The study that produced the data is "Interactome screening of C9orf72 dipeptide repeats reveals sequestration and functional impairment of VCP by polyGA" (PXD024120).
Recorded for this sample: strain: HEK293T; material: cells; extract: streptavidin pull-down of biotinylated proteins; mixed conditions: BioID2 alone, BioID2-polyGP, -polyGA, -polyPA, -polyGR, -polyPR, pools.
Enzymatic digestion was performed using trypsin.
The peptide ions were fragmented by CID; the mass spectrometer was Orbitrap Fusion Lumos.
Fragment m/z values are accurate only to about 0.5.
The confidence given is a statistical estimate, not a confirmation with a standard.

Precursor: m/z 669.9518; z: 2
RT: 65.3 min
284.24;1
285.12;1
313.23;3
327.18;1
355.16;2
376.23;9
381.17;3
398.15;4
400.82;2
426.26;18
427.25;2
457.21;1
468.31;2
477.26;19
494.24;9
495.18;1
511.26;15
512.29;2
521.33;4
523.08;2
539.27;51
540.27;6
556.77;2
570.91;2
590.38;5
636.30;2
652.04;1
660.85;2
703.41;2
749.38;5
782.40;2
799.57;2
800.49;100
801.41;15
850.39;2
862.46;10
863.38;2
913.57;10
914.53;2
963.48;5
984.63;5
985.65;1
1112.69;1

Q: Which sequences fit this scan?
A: LLGAALPLLTK[+229.1629] (very high)

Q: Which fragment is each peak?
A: 376.23 (y1) | 398.15 (a5) | 426.26 (b5) | 427.25 (b5 iso1) | 477.26 (y2) | 511.26 (a6) | 521.33 (b6-18) | 539.27 (b6) | 540.27 (b6 iso1) | 590.38 (y3) | 636.30 (b7) | 660.85 (precursor-18^2) | 703.41 (y4) | 749.38 (b8) | 800.49 (y5) | 801.41 (y5 iso1) | 862.46 (b9) | 863.38 (b9 iso1) | 913.57 (y6) | 914.53 (y6 iso1) | 963.48 (b10) | 984.63 (y7) | 985.65 (y7 iso1)

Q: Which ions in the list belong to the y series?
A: y1, y2, y3, y4, y5, y6 and y7.

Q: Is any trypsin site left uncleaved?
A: Missed sites: 0.